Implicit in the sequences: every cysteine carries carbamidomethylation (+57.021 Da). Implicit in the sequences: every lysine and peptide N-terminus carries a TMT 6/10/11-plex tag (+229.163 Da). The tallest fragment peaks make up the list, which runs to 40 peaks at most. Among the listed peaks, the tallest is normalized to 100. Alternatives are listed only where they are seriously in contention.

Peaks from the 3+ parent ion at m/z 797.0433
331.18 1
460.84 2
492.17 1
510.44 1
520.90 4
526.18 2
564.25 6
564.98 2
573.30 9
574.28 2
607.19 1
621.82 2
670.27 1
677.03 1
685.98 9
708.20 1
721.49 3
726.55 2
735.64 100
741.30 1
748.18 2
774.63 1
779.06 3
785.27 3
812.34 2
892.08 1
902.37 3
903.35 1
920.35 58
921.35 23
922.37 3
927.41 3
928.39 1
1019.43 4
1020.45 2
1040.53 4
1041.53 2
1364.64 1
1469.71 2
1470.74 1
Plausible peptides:
#1 EDVPAADLSDQVPDTDSETR	99%
Calculated monoisotopic mass: 2388.1131 Da | Mass error: -2.1 ppm | Intensity explained: 86% | Cleavages seen: 8 of 19 | Protein match: Complement C3 (C3, A6KQR3) | Protein positions: 960-979 | Precursor neutral mass: 2388.108 Da | Stretches of unproven order: E1-V3, P4-A6, D10-Q11, P13-D16, S17-R20
Ions assigned:
y4 492.17
y8 920.35
y9 1019.43
b3 573.30
b6 812.34
b7 927.41
b8 1040.53
b8++ 520.90
b9++ 564.25
b11++ 685.98
b12 1469.71
b12++ 735.64
y8-H2O 902.37
y8-H2O iso1 903.35
y8 iso1 921.35
b7 iso1 928.39
y9 iso1 1020.45
b8 iso1 1041.53
b12 iso1 1470.74

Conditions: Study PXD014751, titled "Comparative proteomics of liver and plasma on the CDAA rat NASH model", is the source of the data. Taxon: Rattus norvegicus. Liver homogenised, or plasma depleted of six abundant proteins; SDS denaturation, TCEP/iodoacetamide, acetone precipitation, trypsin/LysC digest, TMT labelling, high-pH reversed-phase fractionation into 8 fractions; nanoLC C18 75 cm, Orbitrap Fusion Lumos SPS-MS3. The sample: strain: Han Wistar (RjHan:WI); time: 12 weeks on diet; diet: CDAA and CSAA animals mixed in one TMT plex. Protease for the digest: trypsin. Acquired on Orbitrap Fusion Lumos with CID. Fragment tolerance: 0.5 m/z.